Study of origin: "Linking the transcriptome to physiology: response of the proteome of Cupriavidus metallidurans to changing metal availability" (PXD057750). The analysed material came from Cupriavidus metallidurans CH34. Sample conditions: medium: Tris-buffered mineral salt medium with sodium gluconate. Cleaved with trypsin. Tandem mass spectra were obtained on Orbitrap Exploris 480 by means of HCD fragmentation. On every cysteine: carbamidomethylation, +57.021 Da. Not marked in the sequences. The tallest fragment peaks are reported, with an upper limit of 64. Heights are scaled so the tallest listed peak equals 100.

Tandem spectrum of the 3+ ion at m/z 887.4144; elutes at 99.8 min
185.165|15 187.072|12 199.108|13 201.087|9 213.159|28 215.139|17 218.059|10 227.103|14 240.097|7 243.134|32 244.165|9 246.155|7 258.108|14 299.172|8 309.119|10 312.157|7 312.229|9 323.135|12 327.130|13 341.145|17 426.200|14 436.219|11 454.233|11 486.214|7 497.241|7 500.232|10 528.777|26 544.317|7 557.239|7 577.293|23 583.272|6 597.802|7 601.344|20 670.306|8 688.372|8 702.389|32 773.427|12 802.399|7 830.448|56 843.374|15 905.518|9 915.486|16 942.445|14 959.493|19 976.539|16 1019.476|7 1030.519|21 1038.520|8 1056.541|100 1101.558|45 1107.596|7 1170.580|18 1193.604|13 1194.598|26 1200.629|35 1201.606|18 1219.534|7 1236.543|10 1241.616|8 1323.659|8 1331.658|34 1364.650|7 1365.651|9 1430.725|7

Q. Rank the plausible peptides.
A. IEAGEVEDVLM(ox)GCANPEGATGANIAR (99%)

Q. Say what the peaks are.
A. 185.17: internal VL-CO, 199.11: internal PE-CO, 201.09: internal EA, 213.16: internal VL, 215.14: a2, 218.06: internal GC, 227.10: internal PE, 243.13: b2, 246.16: y2, 299.17: internal ANI, 323.14: internal NPE-H2O, 341.15: internal NPE, 500.23: b5, 528.78: y11++, 544.32: y5, 577.29: y12-NH3++, 601.34: y6, 702.39: y7, 773.43: y8, 830.45: y9, 843.37: b8, 942.45: b9, 959.49: y10, 1038.52: y11-H2O, 1056.54: y11, 1170.58: y12, 1241.62: y13
Probable co-eluting peptide: EGASVMVADLNLEAAER, 2+, precursor 887.94. Ions: 187.07: b2, 258.11: b3, 915.49: y8, 1030.52: y9, 1101.56: y10, 1200.63: y11, 1331.66: y12, 1430.73: y13